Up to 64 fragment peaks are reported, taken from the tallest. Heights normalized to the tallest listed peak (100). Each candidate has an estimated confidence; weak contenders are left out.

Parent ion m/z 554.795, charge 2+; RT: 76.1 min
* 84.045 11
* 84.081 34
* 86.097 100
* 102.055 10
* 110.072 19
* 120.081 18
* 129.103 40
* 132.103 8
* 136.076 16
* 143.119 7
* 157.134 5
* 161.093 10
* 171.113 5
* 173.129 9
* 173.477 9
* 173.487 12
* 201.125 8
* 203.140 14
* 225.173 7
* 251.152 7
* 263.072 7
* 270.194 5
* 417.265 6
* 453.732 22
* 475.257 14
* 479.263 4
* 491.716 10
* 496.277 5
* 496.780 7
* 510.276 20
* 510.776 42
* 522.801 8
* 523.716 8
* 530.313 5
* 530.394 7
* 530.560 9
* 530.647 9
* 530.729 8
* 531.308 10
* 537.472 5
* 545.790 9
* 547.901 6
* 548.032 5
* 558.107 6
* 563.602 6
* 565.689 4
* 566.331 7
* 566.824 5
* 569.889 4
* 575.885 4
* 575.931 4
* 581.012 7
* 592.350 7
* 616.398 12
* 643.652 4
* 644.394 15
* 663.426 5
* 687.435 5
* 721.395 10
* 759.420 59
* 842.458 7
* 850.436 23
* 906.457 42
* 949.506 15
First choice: RIFGGLDM(ox)LA (99%)
Monoisotopic mass: 1107.5747 Da; Bond coverage: 7 of 9; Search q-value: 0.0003; Source protein: Acidic leucine-rich nuclear phosphoprotein 32 family member B (ANP32B, Q92688); Position in protein: 75-84; Organism: Homo sapiens; Neutral mass: 1107.575 Da; Residues the ladder does not order: R1-I2
Labelled peaks: 86.097 immonium L/I, 120.081 immonium F, 203.140 y2, 270.194 b2, 417.265 b3, 453.732 b8^2, 510.276 b9^2, 522.801 precursor-64^2, 531.308 b5, 545.790 precursor-18^2, 616.398 a6, 644.394 b6, 759.420 b7, 842.458 b8-64, 906.457 b8
Looks chimeric with: HLLDLEEVAA (2+), giving 161.093 y2, 251.152 b2, 479.263 b4, 592.350 b5, 721.395 b6, 850.436 b7, 949.506 b8

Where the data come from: Material from Homo sapiens was analysed. The experiment did not involve protease digestion of the sample. Which instrument and fragmentation? Orbitrap Fusion and HCD.